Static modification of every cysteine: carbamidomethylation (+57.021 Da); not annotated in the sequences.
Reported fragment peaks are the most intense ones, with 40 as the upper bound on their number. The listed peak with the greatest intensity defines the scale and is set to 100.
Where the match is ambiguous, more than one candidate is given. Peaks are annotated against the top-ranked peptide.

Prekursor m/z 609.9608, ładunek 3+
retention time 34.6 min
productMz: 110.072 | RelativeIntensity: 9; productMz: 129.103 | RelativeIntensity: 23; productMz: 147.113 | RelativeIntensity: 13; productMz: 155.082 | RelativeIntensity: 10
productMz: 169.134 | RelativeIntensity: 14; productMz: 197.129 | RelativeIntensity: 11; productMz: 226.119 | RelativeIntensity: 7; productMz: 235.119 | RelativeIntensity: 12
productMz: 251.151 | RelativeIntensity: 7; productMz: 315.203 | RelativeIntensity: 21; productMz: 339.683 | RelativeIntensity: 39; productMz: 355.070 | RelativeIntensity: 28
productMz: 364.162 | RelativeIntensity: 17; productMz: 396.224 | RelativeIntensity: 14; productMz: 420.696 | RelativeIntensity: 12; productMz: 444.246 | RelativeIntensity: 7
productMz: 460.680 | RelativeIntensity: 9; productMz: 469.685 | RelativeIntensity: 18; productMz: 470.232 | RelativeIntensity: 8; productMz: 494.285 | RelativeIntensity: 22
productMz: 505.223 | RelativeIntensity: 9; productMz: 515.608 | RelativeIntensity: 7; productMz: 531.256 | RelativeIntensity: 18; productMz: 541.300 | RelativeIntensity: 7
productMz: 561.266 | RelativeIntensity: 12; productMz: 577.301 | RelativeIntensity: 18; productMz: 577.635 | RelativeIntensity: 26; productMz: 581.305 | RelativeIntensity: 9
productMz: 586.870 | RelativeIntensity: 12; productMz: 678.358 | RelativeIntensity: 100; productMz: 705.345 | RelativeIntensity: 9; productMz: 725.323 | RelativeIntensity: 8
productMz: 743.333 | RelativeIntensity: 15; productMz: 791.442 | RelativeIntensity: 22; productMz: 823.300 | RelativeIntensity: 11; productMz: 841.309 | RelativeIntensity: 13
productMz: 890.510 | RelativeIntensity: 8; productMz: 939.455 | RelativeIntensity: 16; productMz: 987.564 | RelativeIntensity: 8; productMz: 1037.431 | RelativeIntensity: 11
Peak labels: y1 (147.113); y3 (315.203); y4 (444.246); y5 (581.305); y6 (678.358); y6 2+ (339.683); y7 (791.442); y7 2+ (396.224); y8 (890.510); y9 (987.564); y9 2+ (494.285); b8 (841.309); b9 2+ (469.685); b10 (1037.431); y1-H2O (129.103); b5-H3PO4 (470.232); b8-H3PO4 (743.333); b8-H2O (823.300); b9-H3PO4 2+ (420.696); b9-H2O 2+ (460.680); b10-H3PO4 (939.455); parent-H3PO4 3+ (577.301); int PV-CO (169.134); int PV (197.129); int PH (235.119); int PHE (364.162); H immonium (110.072); parent-H3PO4 3+ isotope (577.635)
Plausible peptides: {"ANS(+79.97)KSEGSPVLPHEPAK": "35%", "ANSKS(+79.97)EGSPVLPHEPAK": "30%", "ANSKSEGS(+79.97)PVLPHEPAK": "30%"}
The peaks do not settle the modification site.
Measured neutral mass: 1826.861 Da

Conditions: Sample source (organism): Homo sapiens. Sample details: material: brain tissue, entorhinal cortex; clinical group: Alzheimer's disease (Braak stage III-IV); extract: Fe(III)-IMAC phosphopeptide enrichment. Proteins were subjected to digestion with trypsin. Note that the data were acquired on Q Exactive HF with HCD fragmentation.